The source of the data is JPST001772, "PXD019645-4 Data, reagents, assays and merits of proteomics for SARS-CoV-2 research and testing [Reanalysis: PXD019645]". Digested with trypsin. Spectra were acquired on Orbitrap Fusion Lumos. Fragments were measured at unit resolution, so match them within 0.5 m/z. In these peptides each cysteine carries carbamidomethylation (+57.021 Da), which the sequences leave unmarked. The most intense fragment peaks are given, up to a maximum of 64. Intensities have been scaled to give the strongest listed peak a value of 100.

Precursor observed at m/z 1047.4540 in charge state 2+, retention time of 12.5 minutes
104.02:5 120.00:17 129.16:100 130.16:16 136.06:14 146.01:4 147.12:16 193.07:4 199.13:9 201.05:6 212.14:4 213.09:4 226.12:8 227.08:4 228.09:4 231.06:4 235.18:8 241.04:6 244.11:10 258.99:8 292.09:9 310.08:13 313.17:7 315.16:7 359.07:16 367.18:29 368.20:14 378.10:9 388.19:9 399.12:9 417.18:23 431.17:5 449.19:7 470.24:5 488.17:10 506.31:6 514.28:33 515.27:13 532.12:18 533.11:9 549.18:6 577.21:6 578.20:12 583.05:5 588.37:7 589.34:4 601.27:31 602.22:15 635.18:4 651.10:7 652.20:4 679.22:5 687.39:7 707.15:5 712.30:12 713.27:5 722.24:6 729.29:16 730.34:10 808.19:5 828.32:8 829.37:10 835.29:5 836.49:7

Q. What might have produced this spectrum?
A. [Acetyl]-MKDDFAEEEEVQSFGYK
Assignment confidence: 98%

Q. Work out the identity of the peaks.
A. imm. M = 104.02 | imm. F = 120.00 | y1-H2O = 129.16 | imm. Y = 136.06 | a1 = 146.01 | y1 = 147.12 | y2-H2O = 292.09 | y2 = 310.08 | y3 = 367.18 | b3-H2O = 399.12 | b3 = 417.18 | y4 = 514.28 | y4 13C = 515.27 | b4 = 532.12 | y5 = 601.27 | y5 13C = 602.22 | b5 = 679.22 | y6-NH3 = 712.30 | y6-NH3 13C = 713.27 | a6 = 722.24 | y6 = 729.29 | y6 13C = 730.34 | y7 = 828.32

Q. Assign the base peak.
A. m/z: 129.16 | Ion: y1-H2O | Description: the last residue (K), charge 1+ after loss of water

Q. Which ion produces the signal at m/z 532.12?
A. At m/z 532.12: b4, corresponding to the first 4 residues (MKDD), charge 1+.

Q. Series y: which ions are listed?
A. y1, y2, y3, y4, y5, y6 and y7.

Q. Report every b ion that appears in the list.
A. b3, b4 and b5.